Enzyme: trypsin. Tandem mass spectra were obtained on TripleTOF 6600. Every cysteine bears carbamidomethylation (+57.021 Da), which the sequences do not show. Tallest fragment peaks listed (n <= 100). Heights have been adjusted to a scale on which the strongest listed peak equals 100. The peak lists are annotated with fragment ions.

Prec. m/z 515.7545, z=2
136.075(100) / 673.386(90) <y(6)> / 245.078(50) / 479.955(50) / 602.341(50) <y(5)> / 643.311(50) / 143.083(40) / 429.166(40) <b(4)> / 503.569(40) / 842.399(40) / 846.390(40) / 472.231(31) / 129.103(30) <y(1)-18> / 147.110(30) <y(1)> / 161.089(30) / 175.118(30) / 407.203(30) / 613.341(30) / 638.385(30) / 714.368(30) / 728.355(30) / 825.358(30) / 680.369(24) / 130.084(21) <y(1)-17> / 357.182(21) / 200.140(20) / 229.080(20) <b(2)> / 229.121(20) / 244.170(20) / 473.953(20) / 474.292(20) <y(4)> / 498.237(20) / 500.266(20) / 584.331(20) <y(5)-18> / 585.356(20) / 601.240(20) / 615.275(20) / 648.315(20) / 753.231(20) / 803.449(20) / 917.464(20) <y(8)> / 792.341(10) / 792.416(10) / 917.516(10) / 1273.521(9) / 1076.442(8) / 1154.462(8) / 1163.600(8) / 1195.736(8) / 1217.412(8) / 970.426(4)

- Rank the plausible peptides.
  [Acetyl]-ADEAQIDVK, 0.99

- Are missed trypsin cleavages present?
  It has none.